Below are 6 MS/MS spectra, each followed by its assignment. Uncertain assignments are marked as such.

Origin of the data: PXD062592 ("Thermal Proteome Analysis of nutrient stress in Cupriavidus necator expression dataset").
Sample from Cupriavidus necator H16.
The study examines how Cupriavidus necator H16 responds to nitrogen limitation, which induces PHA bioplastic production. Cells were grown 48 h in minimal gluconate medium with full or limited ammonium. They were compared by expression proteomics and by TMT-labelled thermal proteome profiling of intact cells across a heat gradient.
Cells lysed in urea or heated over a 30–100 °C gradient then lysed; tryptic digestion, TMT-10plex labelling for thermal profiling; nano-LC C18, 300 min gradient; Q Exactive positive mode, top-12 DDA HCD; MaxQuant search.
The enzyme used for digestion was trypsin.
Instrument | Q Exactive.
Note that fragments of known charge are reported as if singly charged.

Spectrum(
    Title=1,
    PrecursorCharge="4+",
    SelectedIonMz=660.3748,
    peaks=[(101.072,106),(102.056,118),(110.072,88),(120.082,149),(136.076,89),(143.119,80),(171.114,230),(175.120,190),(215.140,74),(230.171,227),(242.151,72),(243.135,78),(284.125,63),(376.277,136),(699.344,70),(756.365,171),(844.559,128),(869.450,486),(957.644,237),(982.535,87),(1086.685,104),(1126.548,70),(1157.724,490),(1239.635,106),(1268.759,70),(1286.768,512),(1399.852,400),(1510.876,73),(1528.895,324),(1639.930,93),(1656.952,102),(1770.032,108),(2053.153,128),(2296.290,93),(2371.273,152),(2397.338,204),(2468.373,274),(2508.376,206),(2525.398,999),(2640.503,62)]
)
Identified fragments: imm. Q = 101.072 | imm. E = 102.056 | a2 = 143.119 | b2 = 171.114 | y1 = 175.120 | internal EL-CO = 215.140 | intact tag = 230.171 | b3 = 242.151 | internal EL = 243.135 | internal PAD = 284.125 | y5 = 844.559 | b9 = 869.450 | y6 = 957.644 | b10 = 982.535 | y7 = 1086.685 | y8 = 1157.724 | b12 = 1239.635 | y9-H2O = 1268.759 | y9 = 1286.768 | y10 = 1399.852 | y11-H2O = 1510.876 | y11 = 1528.895 | y12-NH3 = 1639.930 | y12 = 1656.952 | y13 = 1770.032 | y16 = 2053.153 | y18 = 2296.290 | y19 = 2397.338 | y20 = 2468.373 | y21-NH3 = 2508.376 | y21 = 2525.398
Assignment: IGATSRPADIQELEAEIAQLK[+229.1629]R
Reliability: 0.99
Species: Cupriavidus necator

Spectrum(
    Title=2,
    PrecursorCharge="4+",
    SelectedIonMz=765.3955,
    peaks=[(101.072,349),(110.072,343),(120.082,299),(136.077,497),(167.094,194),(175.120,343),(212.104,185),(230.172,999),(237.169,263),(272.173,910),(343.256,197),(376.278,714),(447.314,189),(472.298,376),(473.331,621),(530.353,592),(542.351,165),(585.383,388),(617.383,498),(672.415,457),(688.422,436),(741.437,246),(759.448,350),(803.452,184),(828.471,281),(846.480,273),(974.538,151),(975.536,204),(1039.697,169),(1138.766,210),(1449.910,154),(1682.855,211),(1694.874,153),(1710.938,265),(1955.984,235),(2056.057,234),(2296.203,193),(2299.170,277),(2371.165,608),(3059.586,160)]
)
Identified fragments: imm. Q = 101.072 | imm. Y = 136.077 | intact tag = 230.172 | y2++ = 237.169 | b1 = 343.256 | y1 = 376.278 | b2 = 472.298 | y2 = 473.331 | y3 = 530.353 | b3 = 585.383 | y4 = 617.383 | b4 = 672.415 | y5 = 688.422 | b5-H2O = 741.437 | b5 = 759.448 | y6 = 803.452 | b6-H2O = 828.471 | b6 = 846.480 | b7 = 974.538 | y8 = 975.536 | b19 = 2371.165
Assignment: [+229.1629]-IELSSSQQTEINLPYITADASGPK[+229.1629] and a calcium ion in place of two protons (+37.947 Da), position not fixed by the fragments
Reliability: 0.90
Species: Cupriavidus necator

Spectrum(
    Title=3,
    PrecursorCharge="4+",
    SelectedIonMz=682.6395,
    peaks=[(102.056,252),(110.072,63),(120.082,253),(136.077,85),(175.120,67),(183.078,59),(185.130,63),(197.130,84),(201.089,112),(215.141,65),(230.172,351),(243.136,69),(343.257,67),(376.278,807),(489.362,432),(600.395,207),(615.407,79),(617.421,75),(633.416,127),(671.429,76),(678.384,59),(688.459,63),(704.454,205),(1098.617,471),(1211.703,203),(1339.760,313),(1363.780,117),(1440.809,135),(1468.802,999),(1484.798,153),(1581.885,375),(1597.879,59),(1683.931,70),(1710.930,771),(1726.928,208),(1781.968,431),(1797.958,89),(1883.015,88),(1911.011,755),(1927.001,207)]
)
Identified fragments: no assignments
Assignment: unidentified

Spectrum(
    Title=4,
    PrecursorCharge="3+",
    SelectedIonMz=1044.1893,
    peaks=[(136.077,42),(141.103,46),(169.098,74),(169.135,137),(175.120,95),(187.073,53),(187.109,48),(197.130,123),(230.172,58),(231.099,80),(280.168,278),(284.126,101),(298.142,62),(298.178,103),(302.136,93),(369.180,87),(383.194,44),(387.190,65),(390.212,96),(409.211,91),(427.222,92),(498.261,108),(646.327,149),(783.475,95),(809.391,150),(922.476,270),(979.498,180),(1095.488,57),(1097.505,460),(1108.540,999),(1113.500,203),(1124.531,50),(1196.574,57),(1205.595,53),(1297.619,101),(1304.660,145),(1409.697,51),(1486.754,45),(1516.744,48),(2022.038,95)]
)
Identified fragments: no assignments
Assignment: no confident match

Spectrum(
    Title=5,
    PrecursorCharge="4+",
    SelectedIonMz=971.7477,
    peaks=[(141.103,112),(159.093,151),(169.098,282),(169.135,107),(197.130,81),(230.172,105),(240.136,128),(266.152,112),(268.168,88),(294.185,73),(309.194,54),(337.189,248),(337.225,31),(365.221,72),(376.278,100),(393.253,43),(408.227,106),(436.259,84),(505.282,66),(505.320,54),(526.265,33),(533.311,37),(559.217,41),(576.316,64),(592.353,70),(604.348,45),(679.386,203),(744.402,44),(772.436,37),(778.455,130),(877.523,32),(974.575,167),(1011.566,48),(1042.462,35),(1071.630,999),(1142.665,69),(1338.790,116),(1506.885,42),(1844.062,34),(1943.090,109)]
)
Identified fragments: internal PA-CO = 141.103 | imm. W = 159.093 | internal PA = 169.098 | internal PV-CO = 169.135 | internal PV = 197.130 | intact tag = 230.172 | internal APA = 240.136 | internal PAP = 266.152 | internal APV = 268.168 | internal PPV = 294.185 | internal PAAP = 337.189 | internal PAPV = 365.221 | y1 = 376.278 | internal PPVV = 393.253 | internal PAAPA = 408.227 | internal PAPVA = 436.259 | internal PAAPAP = 505.282 | y2 = 505.320 | internal PATANA = 526.265 | internal PAPAPV = 533.311 | b5-H2O = 559.217 | y3 = 592.353 | y4 = 679.386 | y5 = 778.455 | y6 = 877.523 | y7 = 974.575 | y8 = 1071.630 | y9 = 1142.665 | y11 = 1338.790 | y13 = 1506.885
Assignment: DSSWTPATANALC[+57.0215]DGALAPAAPAPAPAPVAPPVVSSEK[+229.1629]
Reliability: 0.90
Species: Cupriavidus necator

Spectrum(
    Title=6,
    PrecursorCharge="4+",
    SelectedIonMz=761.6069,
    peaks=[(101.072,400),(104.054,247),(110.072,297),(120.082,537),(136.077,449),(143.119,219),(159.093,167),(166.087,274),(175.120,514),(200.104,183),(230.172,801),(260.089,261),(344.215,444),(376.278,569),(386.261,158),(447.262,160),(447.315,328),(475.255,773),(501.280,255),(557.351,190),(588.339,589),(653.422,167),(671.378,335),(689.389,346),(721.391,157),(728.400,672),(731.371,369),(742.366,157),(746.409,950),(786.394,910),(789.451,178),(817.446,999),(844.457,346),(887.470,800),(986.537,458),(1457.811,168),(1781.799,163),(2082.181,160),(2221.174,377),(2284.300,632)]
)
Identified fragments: imm. Q = 101.072 | imm. M = 104.054 | y1 = 175.120 | internal AQ = 200.104 | intact tag = 230.172 | b1 = 344.215 | a2 = 447.262 | b2 = 475.255 | y4 = 501.280 | b3 = 588.339 | b4-H2O = 671.378 | b4 = 689.389 | b5-H2O = 728.400 | b5 = 746.409 | y7 = 786.394 | a6 = 789.451 | b6 = 817.446
Assignment: [+229.1629]-NMITGAAQMDGAILVC[+57.0215]SAADGPMPQTR with a potassium ion in place of a proton (+37.956 Da); the site is not settled
Reliability: 0.40